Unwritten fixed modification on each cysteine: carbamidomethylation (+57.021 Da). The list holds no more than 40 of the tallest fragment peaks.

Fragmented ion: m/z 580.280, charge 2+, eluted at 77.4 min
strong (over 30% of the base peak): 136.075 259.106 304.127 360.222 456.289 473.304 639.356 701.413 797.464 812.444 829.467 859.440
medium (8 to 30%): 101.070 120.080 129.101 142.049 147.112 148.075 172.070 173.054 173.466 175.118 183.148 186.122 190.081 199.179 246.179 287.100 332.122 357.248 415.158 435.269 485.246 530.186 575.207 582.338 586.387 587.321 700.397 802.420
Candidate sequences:
- DGQGYGFFLR	99%
Monoisotopic mass: 1158.5458 Da
Intensity explained: 30%
Cleavages seen: 7 of 9
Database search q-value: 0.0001
Observed mass: 1158.545 Da
Order not fixed by the main ion series: D1-G2, F8-L9
Fragment matches: imm(Q) = 101.070 | imm(F) = 120.080 | imm(Y) = 136.075 | b2 = 173.054 | y1 = 175.118 | y3 = 435.269 | y4 = 582.338 | y5 = 639.356 | y6 = 802.420 | y7 = 859.440

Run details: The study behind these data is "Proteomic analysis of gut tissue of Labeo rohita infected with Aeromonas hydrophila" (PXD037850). Organism: Labeo rohita. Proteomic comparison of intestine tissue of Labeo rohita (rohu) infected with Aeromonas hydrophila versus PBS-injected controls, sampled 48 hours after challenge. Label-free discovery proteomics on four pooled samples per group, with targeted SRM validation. Recorded for this sample: material: intestine tissue; treatment: vehicle (PBS injection); time: 48 hours post infection. Digestion protease: trypsin. The spectra come from Orbitrap Fusion, and fragmentation was by HCD.